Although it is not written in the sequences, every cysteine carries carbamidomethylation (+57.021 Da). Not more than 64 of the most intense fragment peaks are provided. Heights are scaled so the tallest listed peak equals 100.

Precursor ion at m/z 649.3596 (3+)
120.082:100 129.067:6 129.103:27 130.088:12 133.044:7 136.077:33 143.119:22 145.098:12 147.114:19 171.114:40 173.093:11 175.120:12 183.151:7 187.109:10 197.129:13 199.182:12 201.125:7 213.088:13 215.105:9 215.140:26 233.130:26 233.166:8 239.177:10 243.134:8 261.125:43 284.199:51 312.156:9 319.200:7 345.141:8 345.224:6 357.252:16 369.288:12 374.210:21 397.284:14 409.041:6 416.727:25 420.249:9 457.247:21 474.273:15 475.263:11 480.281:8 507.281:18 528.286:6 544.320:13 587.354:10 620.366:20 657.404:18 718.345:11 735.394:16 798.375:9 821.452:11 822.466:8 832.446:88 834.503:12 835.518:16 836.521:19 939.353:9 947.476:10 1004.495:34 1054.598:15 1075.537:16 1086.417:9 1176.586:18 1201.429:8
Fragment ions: 129.07 -> internal AG, 129.10 -> y1-H2O, 130.09 -> y1-NH3, 136.08 -> Y immonium, 143.12 -> a2, 145.10 -> internal TA-CO, 147.11 -> y1, 171.11 -> b2, 173.09 -> internal TA, 197.13 -> internal IT-H2O, 201.13 -> y2-NH3, 213.09 -> internal DP, 215.14 -> internal IT, 233.13 -> internal PY-CO, 261.13 -> internal PY, 284.20 -> b3, 319.20 -> y3, 345.14 -> internal TAGD, 369.29 -> a4, 374.21 -> internal IPY, 397.28 -> b4, 416.73 -> y8 2+, 420.25 -> y4, 507.28 -> y5, 620.37 -> y6, 657.40 -> b6, 735.39 -> y7, 832.45 -> y8, 947.48 -> y9, 1004.50 -> y10, 1075.54 -> y11, 1176.59 -> y12
Best candidate: VALIPYITAGDPDLSTTAK
Est. probability: 99%
Elemental formula: C88H144N20O29; Error: +8.3 ppm; Intensity explained: 62%; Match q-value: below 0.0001; Residues the ladder does not order: V1-A2, P5-Y6, T17-A18

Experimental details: Source species: Arabidopsis thaliana. Sample details: strain: Col-0; genotype: wild type; material: seedlings (cotyledons); treatment: lincomycin; time: 6 days after sowing; extract: soluble protein fraction. The protease used was trypsin. Data acquired on Q Exactive.